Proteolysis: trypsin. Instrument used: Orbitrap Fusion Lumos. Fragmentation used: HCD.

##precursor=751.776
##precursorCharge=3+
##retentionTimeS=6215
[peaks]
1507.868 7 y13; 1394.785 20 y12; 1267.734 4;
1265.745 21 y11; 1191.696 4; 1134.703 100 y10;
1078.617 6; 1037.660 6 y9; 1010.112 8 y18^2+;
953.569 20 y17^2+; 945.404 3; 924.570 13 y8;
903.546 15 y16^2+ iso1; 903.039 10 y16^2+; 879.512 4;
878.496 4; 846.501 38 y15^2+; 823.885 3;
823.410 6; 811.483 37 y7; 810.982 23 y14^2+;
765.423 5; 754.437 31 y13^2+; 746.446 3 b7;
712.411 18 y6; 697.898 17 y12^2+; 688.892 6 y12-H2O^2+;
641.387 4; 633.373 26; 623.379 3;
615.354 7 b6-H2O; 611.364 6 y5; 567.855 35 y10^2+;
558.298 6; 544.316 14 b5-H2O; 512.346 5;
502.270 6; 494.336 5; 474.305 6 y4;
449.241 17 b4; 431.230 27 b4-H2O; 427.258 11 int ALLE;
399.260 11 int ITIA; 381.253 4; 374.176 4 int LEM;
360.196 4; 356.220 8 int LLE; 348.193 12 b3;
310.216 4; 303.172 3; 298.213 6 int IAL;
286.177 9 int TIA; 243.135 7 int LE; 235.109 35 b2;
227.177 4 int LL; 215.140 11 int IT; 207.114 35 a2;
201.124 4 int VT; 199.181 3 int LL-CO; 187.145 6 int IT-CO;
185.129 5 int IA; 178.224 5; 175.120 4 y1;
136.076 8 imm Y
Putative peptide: AYITIALLEMPLLVTHSIVR
How sure: 99%
Modified residues: none | Chemical formula: C105H177N25O27S | Explained intensity: 86% | Backbone bonds with an ion: 16 of 19 | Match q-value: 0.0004 | Neutral mass: 2252.306 Da | Stretches of unproven order: A1-Y2, S17-V19